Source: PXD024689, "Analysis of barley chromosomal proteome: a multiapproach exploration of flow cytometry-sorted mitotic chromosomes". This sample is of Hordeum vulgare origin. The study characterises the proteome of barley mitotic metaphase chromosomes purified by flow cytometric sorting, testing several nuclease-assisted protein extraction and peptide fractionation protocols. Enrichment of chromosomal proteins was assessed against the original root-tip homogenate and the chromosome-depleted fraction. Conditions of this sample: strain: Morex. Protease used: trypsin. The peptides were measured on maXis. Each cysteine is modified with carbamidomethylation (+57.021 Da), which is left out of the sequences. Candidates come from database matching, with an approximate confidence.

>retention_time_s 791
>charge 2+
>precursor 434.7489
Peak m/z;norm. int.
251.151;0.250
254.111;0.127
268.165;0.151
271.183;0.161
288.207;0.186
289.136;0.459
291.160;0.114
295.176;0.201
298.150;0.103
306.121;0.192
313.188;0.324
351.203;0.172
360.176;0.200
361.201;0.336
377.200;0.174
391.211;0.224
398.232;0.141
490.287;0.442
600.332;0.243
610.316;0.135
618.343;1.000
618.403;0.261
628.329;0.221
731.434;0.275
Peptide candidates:
1) HIQLAMR [highly likely, 95%]
Molecular formula: C37H65N13O9S; Bond coverage: 4 of 6; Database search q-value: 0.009; Observed mass: 867.483 Da; Order taken from the database: A5-R7
Annotation:
251.151 → b2
289.136 → y2-NH3
313.188 → int QLA
360.176 → y3-NH3
361.201 → b3-H2O
377.200 → y3
490.287 → y4
618.343 → y5
731.434 → y6